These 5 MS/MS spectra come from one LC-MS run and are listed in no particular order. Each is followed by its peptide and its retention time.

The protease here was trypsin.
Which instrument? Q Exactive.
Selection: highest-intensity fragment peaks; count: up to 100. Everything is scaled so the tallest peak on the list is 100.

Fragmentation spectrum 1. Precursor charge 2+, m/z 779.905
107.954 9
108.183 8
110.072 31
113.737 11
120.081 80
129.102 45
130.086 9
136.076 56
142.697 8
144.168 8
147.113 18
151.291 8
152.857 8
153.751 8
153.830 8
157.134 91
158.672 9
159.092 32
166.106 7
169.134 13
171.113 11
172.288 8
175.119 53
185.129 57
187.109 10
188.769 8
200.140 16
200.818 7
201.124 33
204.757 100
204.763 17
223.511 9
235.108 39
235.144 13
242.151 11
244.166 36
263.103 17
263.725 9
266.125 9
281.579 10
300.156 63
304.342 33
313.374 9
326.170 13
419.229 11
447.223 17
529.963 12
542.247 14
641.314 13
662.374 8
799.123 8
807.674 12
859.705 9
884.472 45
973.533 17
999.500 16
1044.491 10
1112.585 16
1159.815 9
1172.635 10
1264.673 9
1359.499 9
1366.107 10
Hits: {"AIDFLDPIDTDVPK": "99%"}
Peak annotations: 120.081 immonium F | 129.102 y1-H2O | 130.086 y1-NH3 | 147.113 y1 | 157.134 a2 | 185.129 b2 | 244.166 y2 | 300.156 b3 | 326.170 internal LDP | 419.229 a4 | 447.223 b4 | 542.247 internal PIDTD | 641.314 internal PIDTDV | 884.472 y8 | 999.500 y9 | 1112.585 y10
Retention time: 88.1 min

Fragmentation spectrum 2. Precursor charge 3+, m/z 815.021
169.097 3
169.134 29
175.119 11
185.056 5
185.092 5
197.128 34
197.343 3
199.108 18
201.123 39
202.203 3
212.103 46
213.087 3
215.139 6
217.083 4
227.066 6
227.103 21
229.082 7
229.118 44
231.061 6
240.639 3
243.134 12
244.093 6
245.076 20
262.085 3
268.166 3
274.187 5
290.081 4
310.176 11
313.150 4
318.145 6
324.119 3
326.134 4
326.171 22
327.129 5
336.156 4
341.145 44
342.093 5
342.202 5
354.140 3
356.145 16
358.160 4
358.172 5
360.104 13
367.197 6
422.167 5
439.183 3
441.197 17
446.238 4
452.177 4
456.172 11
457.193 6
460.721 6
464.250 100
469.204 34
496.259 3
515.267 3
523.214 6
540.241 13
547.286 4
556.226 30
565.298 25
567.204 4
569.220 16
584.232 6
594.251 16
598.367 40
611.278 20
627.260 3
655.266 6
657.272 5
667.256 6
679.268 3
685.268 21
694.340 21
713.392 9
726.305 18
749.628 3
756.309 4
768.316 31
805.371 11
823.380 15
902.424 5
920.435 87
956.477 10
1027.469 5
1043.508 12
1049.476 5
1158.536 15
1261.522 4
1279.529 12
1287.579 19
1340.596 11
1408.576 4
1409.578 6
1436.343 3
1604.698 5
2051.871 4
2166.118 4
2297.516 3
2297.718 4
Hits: {"[Acetyl]-ADPNEQAAPVEDDEPEETPGYK": "99%"}
Peak annotations: 229.082 b2 | 268.166 internal APV | 310.176 y2 | 318.145 internal PGY | 326.134 b3 | 326.171 internal PVE | 327.129 internal DPN | 341.145 internal PNE | 342.093 internal EDD-H2O | 356.145 internal EPE | 360.104 internal EDD | 367.197 y3 | 422.167 b4-H2O | 441.197 internal PVED | 446.238 y4-H2O | 456.172 internal DPNE | 457.193 internal PEET | 460.721 y8^2 | 464.250 y4 | 469.204 internal PNEQ | 540.241 internal PNEQA | 547.286 y5-H2O | 556.226 internal PVEDD | 565.298 y5 | 569.220 b5 | 611.278 internal PNEQAA | 679.268 b6-H2O | 685.268 internal PVEDDE | 694.340 y6 | 768.316 b7 | 805.371 y7-H2O | 823.380 y7 | 902.424 y8-H2O | 920.435 y8 | 1049.476 y9 | 1261.522 b12-H2O | 1408.576 y12 | 1409.578 y12 iso1 | 1604.698 y14
Retention time: 53.8 min

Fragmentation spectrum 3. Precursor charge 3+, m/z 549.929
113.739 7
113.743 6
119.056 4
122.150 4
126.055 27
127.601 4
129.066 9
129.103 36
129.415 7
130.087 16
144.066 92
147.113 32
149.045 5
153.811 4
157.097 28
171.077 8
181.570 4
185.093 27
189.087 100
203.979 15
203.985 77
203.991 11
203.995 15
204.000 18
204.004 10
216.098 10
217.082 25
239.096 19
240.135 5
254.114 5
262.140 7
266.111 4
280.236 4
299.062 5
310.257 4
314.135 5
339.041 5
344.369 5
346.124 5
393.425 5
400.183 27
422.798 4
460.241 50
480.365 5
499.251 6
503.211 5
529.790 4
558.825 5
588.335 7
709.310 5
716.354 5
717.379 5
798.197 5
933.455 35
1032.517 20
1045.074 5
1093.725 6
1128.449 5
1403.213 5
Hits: {"DTPSSQVSEEKPTDK": "99%"}
Peak annotations: 129.103 y1-H2O | 130.087 y1-NH3 | 147.113 y1 | 189.087 a2 | 217.082 b2 | 262.140 y2 | 314.135 b3 | 346.124 internal SEE | 400.183 internal PSSQ | 460.241 y4 | 499.251 internal PSSQV | 588.335 y5 | 716.354 y13^2 | 717.379 y6 | 933.455 y8 | 1032.517 y9
Retention time: 27.5 min

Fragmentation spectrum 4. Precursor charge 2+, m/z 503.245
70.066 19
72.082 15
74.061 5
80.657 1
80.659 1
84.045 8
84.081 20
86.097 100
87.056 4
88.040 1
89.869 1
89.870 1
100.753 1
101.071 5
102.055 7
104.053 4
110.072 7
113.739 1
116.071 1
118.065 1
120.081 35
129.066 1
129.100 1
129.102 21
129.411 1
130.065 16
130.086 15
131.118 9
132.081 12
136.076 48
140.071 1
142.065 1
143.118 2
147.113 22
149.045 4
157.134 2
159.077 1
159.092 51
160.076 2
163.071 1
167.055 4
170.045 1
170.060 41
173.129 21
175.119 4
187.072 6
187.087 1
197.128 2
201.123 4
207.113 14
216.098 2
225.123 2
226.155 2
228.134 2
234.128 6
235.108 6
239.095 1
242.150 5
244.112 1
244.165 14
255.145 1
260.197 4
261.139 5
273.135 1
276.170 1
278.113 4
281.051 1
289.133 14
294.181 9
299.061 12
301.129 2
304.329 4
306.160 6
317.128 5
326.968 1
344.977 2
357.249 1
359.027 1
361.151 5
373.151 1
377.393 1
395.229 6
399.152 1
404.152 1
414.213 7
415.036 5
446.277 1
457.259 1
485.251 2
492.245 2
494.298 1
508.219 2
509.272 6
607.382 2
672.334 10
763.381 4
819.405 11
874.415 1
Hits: {"WFYNTFK": "99%"}
Peak annotations: 74.061 immonium T | 84.081 immonium K-NH3 | 87.056 immonium N | 120.081 immonium F | 129.102 y1-H2O | 130.086 y1-NH3 | 136.076 immonium Y | 147.113 y1 | 159.092 immonium W | 276.170 y2-H2O | 294.181 y2 | 306.160 a2 | 395.229 y3 | 492.245 y4-NH3 | 509.272 y4 | 672.334 y5 | 819.405 y6
Retention time: 72.2 min

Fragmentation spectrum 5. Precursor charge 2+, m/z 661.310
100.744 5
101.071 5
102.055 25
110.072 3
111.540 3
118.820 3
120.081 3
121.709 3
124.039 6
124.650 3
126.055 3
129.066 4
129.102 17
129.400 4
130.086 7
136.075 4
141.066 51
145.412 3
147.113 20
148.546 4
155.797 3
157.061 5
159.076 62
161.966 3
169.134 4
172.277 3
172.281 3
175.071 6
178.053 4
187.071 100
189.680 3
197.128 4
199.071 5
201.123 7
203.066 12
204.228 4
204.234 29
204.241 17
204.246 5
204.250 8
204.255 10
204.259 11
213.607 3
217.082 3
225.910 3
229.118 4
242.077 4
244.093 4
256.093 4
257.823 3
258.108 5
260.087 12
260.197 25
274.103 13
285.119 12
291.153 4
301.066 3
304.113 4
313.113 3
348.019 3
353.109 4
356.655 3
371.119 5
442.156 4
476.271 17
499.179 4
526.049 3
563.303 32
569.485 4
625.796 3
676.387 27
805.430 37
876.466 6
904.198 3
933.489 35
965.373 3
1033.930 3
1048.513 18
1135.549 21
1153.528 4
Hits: {"GESDGAELSSELK": "99%"}
Peak annotations: 101.071 internal GA-CO | 102.055 immonium E | 129.066 internal GA | 129.102 y1-H2O | 130.086 y1-NH3 | 147.113 y1 | 157.061 internal SS-H2O | 159.076 a2 | 175.071 internal SS | 187.071 b2 | 199.071 internal ES-H2O | 201.123 internal LS | 203.066 internal SD | 217.082 internal ES | 242.077 internal SDG-H2O | 244.093 internal DGA | 256.093 b3-H2O | 258.108 internal GAE | 260.087 internal SDG | 260.197 y2 | 274.103 b3 | 304.113 internal SSE | 371.119 b4-H2O | 476.271 y4 | 499.179 b6-H2O | 563.303 y5 | 676.387 y6 | 805.430 y7 | 876.466 y8 | 933.489 y9 | 1048.513 y10 | 1135.549 y11
Retention time: 48.1 min